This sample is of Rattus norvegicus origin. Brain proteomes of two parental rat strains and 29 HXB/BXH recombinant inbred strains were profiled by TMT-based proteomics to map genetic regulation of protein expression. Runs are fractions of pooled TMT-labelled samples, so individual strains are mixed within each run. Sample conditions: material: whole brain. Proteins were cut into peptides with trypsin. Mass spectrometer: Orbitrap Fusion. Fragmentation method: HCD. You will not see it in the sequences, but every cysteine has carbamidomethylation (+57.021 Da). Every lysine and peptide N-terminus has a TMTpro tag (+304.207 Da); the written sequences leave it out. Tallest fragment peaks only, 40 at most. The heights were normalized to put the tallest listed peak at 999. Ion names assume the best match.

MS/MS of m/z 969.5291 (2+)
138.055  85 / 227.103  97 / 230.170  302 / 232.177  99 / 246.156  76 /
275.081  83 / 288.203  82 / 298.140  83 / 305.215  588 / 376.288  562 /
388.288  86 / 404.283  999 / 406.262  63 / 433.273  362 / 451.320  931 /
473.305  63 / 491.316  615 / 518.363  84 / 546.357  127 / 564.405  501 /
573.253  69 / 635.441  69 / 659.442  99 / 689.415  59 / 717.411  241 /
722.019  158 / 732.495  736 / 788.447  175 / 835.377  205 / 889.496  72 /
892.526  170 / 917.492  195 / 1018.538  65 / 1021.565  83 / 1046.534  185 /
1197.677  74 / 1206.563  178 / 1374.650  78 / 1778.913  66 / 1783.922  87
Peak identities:
b1+ 404.283
y1+ 451.320
y4+ 732.495
b2+ 491.316
tag ion 305.215
a1+ 376.288
y2+ 564.405
b4+ 717.411
b6+ 917.492
b7+ 1046.534
b8+ 1206.563
b5+ 788.447
y5+ 892.526
internal PE 227.103
internal PEA 298.140
y6+ 1021.565
b10+ 1374.650
a6+ 889.496
y3+ 635.441
a7+ 1018.538
b2-H2O+ 473.305
a4+ 689.415
Ranking:
1. VSPEAEECPALK (99%)
Mods: only the fixed ones | Intensity explained: 75% | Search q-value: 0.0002 | Protein: WW and C2 domain containing 1 (Wwc1, A0ABK0L144) | Protein positions: 871-882 | Taxon: Rattus norvegicus | Observed mass: 1937.044 Da